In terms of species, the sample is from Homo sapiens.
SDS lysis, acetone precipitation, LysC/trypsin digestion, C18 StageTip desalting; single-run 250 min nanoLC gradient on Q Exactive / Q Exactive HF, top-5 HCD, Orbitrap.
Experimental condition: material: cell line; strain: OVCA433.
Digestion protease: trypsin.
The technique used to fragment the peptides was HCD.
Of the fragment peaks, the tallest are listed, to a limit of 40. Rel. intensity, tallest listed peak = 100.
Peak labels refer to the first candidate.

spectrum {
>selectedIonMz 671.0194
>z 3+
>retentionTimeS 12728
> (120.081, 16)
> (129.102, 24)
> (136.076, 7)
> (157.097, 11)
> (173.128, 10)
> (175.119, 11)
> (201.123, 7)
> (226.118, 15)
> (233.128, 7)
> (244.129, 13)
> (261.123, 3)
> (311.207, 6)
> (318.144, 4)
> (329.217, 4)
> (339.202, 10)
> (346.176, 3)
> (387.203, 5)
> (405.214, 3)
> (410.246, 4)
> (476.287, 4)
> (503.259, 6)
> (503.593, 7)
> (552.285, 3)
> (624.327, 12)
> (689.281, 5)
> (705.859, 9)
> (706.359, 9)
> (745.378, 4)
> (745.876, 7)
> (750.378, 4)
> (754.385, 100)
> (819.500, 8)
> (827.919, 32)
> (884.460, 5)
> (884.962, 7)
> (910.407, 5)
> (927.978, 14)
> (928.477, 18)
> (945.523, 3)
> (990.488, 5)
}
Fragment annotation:
  175.119 y1 +R
  410.246 y6 2+
  624.327 y12 2+
  705.859 y13 2+ +Y
  754.385 y14 2+ +P
  827.919 y15 2+ +F
  884.460 y16 2+ +L
  927.978 y17 2+ +S
  157.097 b2 +GV
  244.129 b3 +S
  745.378 y14-H2O 2+
  745.876 y14-NH3 2+
  226.118 b3-H2O
  339.202 b4-H2O
  129.102 a2
  173.128 internal SL-CO
  201.123 internal SL
  233.128 internal PY-CO
  261.123 internal PY
  318.144 internal PYG
  120.081 immonium F
  136.076 immonium Y
  706.359 y13 2+ isotope
  884.962 y16 2+ isotope
  928.477 y17 2+ isotope
Interpretation: GVSLFPYGAGAGDLEFVRR (good, 90%)
Formula: C92H139N25O26
Calculated monoisotopic mass: 2010.0323 Da
From protein: Mucin-4 (MUC4, Q99102)
Location: 4315-4333
Taxon: Homo sapiens
Neutral mass: 2010.036 Da
Stretches of unproven order: G1-V2, G8-D13, L14-R18